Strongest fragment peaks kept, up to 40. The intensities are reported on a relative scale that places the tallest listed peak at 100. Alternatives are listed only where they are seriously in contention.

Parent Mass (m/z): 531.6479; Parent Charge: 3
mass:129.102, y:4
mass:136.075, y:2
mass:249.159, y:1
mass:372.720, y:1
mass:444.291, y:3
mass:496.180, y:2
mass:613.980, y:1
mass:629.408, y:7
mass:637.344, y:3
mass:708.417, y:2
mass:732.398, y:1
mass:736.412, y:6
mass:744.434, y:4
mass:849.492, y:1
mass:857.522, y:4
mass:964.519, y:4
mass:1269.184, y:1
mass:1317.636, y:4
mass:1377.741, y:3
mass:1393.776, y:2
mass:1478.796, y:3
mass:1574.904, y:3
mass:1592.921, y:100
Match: YRGLFVIDGKGVLR, probability 0.90
Calculated mass: 1591.9198 Da
Error: +1.3 ppm
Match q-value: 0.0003
Measured neutral mass: 1591.922 Da
Fragment assignments: 136.08 (imm(Y)); 372.72 (y7^2); 444.29 (y4); 629.41 (y6); 637.34 (b5); 708.42 (a6); 736.41 (b6); 744.43 (y7); 849.49 (b7); 857.52 (y8); 964.52 (b8); 1592.92 (precursor)

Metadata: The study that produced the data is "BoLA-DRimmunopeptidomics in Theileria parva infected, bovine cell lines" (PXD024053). organism=Bos taurus. The peptides under study were measured in the absence of a protease digestion step.